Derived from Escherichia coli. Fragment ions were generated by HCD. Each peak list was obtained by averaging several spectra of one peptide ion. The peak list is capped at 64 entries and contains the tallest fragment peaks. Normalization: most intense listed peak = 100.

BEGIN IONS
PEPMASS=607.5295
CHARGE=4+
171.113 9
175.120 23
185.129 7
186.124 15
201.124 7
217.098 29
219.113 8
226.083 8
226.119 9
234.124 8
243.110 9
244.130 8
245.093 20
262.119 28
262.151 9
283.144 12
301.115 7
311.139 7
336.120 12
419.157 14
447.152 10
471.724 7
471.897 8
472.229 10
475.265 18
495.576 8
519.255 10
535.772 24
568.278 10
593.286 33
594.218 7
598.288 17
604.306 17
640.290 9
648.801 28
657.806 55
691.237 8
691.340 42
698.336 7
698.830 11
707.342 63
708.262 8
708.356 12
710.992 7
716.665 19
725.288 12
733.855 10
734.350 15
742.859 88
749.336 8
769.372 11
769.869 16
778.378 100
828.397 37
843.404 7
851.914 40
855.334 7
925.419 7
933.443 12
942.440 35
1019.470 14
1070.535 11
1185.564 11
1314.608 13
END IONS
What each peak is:
  175.120 y1
  262.151 y2
  475.265 y4
  604.306 y5
  691.340 y6
  828.397 y7
  942.440 y8
  471.724 y8 2+
  1070.535 y9
  535.772 y9 2+
  1185.564 y10
  593.286 y10 2+
  1314.608 y11
  657.806 y11 2+
  707.342 y12 2+
  471.897 y12 3+
  742.859 y13 2+
  495.576 y13 3+
  778.378 y14 2+
  519.255 y14 3+
  851.914 y15 2+
  568.278 y15 3+
  933.443 y16 2+
  1019.470 y18 2+
  262.119 b2
  725.288 b6
  648.801 y11-H2O 2+
  698.336 y12-H2O 2+
  698.830 y12-NH3 2+
  733.855 y13-H2O 2+
  769.372 y14-H2O 2+
  769.869 y14-NH3 2+
  843.404 y15-NH3 2+
  245.093 b2-NH3
  708.262 b6-NH3
  855.334 b7-NH3
  234.124 a2
  171.113 int. AV
  219.113 int. FA
  243.110 int. NQ
  244.130 int. DK
  283.144 int. YF-CO
  301.115 int. QGD
  311.139 int. YF
  336.120 int. GDY
  472.229 y12 3+ iso1
  734.350 y13-H2O 2+ iso1
Best candidate: FNQGDYFAAVEDKNHSENVSR (confidence 99%)
PTMs: none; Explained intensity: 83%; Cleavages seen: 17 of 20; From protein: Glycogen phosphorylase (glgP, P0AC86); Organism: Escherichia coli